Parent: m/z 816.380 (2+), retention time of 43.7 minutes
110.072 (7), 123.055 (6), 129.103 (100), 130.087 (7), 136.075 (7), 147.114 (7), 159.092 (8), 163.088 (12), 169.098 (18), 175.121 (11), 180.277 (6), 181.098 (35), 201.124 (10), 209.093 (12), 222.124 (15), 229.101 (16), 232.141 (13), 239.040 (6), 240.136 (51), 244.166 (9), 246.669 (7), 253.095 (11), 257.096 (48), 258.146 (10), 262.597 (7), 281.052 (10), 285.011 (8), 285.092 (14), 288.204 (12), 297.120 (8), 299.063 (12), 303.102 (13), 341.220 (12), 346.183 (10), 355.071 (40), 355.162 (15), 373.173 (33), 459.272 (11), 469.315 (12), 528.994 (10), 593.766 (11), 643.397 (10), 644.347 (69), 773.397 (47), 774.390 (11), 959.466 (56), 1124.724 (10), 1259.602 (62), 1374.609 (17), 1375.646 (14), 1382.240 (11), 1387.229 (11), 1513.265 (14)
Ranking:
* KEDGGWWEGQINGR (confidence 90%)
Calculated mass: 1630.7488 Da
Intensity explained: 41%
Taxon: Homo sapiens
Peak annotations:
| m/z | ion |
|---|---|
| 159.092 | imm(W) |
| 175.121 | y1 |
| 232.141 | y2 |
| 240.136 | b2-H2O |
| 258.146 | b2 |
| 346.183 | y3 |
| 355.162 | b3-H2O |
| 373.173 | b3 |
| 459.272 | y4 |
| 644.347 | y6 |
| 773.397 | y7 |
| 959.466 | y8 |
| 1259.602 | y11 |
| 1374.609 | y12 |

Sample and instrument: Sample species: Homo sapiens. Digestion protease: trypsin. The technique used to fragment the peptides was HCD.